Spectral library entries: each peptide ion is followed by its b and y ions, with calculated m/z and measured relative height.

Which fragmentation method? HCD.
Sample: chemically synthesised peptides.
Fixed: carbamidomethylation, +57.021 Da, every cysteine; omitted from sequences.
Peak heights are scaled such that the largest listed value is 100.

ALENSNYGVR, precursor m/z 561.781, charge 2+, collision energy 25
175.119 18 y1
185.128 100 b2
274.187 5 y2
314.171 19 b3
331.209 34 y3
348.177 1 y6(2+)
405.199 2 y7(2+)
428.214 6 b4
469.720 25 y8(2+)
494.272 20 y4
515.246 4 b5
526.262 19 y9(2+)
608.315 21 y5
629.289 1 b6
695.347 32 y6
792.352 8 b7
809.390 73 y7
849.374 1 b8
938.433 90 y8
948.442 1 b9
1051.517 1 y9

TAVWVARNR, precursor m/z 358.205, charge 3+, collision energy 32
173.092 20 b2
175.119 100 y1
289.162 4 y2
308.188 10 y5(2+)
401.228 66 y6(2+)
450.762 48 y7(2+)
486.280 28 y8(2+)
516.300 9 y4
615.369 8 y5
801.448 5 y6

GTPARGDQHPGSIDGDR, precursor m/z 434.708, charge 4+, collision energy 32
159.076 34 b2
174.087 2 y3(2+)
175.119 38 y1
231.601 6 y4(2+)
347.167 76 y3
408.696 73 y8(2+)
462.194 100 y4
477.225 4 y9(2+)
494.234 10 y14(3+)
509.247 2 b10(2+)
521.238 4 b16(3+)
526.585 59 y15(3+)
537.757 2 b11(2+)
541.255 4 y10(2+)
575.278 12 y5
662.310 25 y6
705.329 2 y13(2+)
719.332 52 y7
781.353 2 b16(2+)
816.385 61 y8

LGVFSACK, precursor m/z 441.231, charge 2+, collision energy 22
147.113 3 y1
171.113 22 b2
270.181 23 b3
306.644 1 y5(2+)
307.143 5 y2
356.178 19 y6(2+)
378.181 8 y3
384.689 1 y7(2+)
417.250 3 b4
465.213 38 y4
504.282 1 b5
575.319 1 b6
612.281 100 y5
711.349 32 y6
735.349 1 b7
768.371 71 y7

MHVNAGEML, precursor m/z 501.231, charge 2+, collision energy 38
132.102 88 y1
263.142 18 y2
269.107 100 b2
368.175 56 b3
482.218 20 b4
553.255 18 b5
610.277 21 b6
739.319 30 b7

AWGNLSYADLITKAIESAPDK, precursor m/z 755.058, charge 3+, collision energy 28
147.113 11 y1
258.124 98 b2
315.145 8 b3
359.193 39 y3
429.188 11 b4
517.262 12 y5
542.272 22 b5
646.304 13 y6
717.375 7 b13(2+)
736.404 16 y14(2+)
759.388 11 y7
817.935 25 y15(2+)
830.425 12 y8
861.451 86 y16(2+)
917.993 20 y17(2+)
975.015 18 y18(2+)
1003.526 100 y19(2+)
1059.568 17 y10